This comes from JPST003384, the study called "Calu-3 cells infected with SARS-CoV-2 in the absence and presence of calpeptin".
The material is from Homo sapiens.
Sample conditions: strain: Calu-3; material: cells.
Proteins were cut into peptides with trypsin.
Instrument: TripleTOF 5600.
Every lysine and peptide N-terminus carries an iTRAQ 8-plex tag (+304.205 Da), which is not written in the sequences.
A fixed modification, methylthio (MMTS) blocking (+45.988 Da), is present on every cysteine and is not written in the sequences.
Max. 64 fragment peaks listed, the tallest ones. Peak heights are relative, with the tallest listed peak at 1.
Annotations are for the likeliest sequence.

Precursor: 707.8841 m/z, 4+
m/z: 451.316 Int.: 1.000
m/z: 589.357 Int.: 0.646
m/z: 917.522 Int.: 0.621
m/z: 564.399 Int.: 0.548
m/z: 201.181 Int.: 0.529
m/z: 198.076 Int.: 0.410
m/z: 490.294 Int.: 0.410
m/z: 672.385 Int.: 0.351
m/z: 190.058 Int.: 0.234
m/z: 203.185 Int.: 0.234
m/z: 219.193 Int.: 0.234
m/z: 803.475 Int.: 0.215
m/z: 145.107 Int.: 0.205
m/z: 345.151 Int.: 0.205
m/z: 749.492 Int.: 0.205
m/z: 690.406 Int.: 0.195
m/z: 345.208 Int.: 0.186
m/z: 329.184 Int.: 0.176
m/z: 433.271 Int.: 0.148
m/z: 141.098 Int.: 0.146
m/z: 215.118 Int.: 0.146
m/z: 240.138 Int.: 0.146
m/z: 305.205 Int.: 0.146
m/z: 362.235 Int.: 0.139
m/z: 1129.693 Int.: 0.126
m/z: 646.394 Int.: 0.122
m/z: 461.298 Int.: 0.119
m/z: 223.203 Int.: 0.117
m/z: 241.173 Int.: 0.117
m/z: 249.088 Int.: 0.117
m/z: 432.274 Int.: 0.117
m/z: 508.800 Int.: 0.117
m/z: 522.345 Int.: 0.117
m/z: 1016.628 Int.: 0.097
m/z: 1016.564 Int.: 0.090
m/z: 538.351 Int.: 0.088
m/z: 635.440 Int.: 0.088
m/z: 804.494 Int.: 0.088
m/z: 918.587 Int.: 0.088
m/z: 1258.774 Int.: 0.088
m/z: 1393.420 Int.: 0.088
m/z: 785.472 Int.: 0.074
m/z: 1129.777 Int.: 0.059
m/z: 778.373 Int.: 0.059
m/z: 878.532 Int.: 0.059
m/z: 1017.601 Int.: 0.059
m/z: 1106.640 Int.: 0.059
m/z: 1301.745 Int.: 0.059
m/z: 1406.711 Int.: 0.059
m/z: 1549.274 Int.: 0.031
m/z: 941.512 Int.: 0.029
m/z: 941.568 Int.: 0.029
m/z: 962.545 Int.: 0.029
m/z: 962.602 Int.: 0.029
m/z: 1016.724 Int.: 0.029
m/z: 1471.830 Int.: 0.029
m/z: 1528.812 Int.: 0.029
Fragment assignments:
ion	m/z
y1 +K	451.316
y2 +L	564.399
y3 +A	635.440
y4 +N	749.492
y5 +E	878.532
y7 +DL	1106.640
b1 +G	362.235
b2 +A	433.271
b3 +G	490.294
b4 +V	589.357
b5 +T	690.406
b7 +LN	917.522
b9 +VL	1129.693
y10-17	1406.711
b6-18	785.472
int TLN	329.184
Proposed sequence: GAGVTLNVLEM(ox)TSEDLENALK
Reliability: near certain, 99%
Modifications: oxidation on M11
Molecular formula: C107[13C]14H206N30[15N]2O42S
Calculated monoisotopic mass: 2827.5098 Da
Precursor mass error: -0.9 ppm
Share of listed intensity explained: 46%
Bonds covered: 13 of 20
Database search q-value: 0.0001